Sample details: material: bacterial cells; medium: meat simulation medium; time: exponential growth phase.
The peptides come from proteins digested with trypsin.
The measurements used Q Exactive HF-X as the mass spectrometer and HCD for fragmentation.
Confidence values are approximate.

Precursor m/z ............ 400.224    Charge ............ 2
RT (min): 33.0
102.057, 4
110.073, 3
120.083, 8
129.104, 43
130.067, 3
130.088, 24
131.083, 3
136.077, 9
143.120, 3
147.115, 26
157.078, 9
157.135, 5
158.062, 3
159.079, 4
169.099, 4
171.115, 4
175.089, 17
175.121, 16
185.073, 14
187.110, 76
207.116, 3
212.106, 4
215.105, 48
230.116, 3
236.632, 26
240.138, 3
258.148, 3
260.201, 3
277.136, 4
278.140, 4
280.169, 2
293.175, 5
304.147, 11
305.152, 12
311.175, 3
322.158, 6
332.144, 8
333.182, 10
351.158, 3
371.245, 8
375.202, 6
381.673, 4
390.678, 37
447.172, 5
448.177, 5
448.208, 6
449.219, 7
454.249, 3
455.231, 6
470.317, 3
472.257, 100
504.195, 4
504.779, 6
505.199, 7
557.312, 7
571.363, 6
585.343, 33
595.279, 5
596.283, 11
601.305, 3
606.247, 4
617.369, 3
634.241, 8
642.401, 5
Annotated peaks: 175.121 = y(1) +R; 375.202 = y(3) +AE; 472.257 = y(4) +P; 236.632 = y(4)(2+); 585.343 = y(5) +L; 293.175 = y(5)(2+); 215.105 = b(2) +DV; 454.249 = y(4)-H2O; 455.231 = y(4)-NH3; 187.110 = a(2); 169.099 = int(PA); 102.057 = E immonium
Hits:
- DVLPAER 85%
- another sequence or form 15%
Theoretical neutral mass: 798.4236 Da
Matched intensity: 45%
Backbone bonds with an ion: 4 of 6
Precursor neutral mass: 798.433 Da